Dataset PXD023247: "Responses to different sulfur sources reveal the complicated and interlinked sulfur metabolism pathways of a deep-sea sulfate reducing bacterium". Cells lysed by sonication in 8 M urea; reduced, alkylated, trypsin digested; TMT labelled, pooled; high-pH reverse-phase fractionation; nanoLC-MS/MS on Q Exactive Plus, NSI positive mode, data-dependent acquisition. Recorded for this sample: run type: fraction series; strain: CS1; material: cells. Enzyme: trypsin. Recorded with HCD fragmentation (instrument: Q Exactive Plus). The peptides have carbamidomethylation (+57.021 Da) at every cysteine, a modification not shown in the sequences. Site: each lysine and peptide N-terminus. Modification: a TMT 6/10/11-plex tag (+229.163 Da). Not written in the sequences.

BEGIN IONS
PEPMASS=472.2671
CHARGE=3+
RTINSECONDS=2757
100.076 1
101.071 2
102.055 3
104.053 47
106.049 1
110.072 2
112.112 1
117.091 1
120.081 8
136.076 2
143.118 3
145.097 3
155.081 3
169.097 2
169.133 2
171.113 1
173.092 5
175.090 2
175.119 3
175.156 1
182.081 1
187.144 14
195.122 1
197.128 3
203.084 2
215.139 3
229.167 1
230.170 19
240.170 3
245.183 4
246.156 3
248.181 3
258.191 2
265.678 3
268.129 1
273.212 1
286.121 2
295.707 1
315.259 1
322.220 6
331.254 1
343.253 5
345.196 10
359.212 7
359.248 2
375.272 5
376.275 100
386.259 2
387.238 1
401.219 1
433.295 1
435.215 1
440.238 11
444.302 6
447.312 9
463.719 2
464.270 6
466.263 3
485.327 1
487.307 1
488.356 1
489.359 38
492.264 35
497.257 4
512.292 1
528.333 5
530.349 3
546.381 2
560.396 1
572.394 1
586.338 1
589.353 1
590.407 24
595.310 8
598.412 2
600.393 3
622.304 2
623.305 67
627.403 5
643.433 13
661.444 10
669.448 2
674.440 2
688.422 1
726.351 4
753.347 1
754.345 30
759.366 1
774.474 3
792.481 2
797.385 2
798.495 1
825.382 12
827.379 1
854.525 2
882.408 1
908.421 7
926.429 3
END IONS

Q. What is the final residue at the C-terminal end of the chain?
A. Lysine (K).

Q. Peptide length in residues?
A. Residues: 8.

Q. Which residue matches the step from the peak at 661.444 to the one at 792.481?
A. Here the gap is 131.037, a match for methionine (M) with its residue mass of 131.040.

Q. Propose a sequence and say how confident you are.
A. {"DFMMATLK": 0.99}

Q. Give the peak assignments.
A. 376.275 [y1]; 489.359 [y2]; 245.183 [y2++]; 590.407 [y3]; 295.707 [y3++]; 661.444 [y4]; 792.481 [y5]; 345.196 [b1]; 492.264 [b2]; 623.305 [b3]; 754.345 [b4]; 825.382 [b5]; 926.429 [b6]; 359.248 [y1-NH3]; 572.394 [y3-H2O]; 643.433 [y4-H2O]; 322.220 [y4-H2O++]; 774.474 [y5-H2O]; 908.421 [b6-H2O]; 464.270 [a2]; 595.310 [a3]; 726.351 [a4]; 797.385 [a5]; 466.263 [p-H2O+++]; 145.097 [int AT-CO]; 155.081 [int AT-H2O]; 173.092 [int AT]; 175.090 [int MA-CO]; 187.144 [int TL-CO]; 197.128 [int TL-H2O]; 203.084 [int MA]; 215.139 [int TL]; 104.053 [imm. M]; 120.081 [imm. F]; 230.170 [cleaved tag]

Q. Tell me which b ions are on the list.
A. b1, b2, b3, b4, b5 and b6.